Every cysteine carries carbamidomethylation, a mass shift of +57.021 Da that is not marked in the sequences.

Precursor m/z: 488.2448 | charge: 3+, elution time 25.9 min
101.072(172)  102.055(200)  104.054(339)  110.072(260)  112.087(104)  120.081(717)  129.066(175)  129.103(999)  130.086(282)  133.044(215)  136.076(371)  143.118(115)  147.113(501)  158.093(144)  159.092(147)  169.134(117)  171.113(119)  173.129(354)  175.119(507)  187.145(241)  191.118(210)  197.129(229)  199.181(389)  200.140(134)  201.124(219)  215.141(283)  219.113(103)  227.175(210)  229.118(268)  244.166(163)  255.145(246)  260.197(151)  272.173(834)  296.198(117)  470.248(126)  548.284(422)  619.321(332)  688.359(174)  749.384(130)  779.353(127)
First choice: ITVAGQNCAFEPR - 99%
Modified residues: only the fixed ones; Formula: C62H99N19O20S; Mass error: +6.2 ppm; Matched intensity: 45%; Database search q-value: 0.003
Matched peaks: y2 = 272.173, Imm-F = 120.081, y1 = 175.119, y4 = 548.284, y5 = 619.321, b2 = 215.141, y2-17 = 255.145, a2 = 187.145, b2-18 = 197.129, Imm-C(cam) = 133.044, Imm-E = 102.055, Imm-Q = 101.072, y1-17 = 158.093, y6 = 779.353, b3-18 = 296.198, Imm-R-17 = 112.087

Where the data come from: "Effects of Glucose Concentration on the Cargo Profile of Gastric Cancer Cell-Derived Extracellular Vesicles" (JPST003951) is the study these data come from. The sample was prepared from Mus musculus. Recorded for this sample: strain: GAN-KP gastric cancer cells; material: extracellular vesicles from conditioned medium. The enzyme used for digestion was trypsin. Recorded on Q Exactive.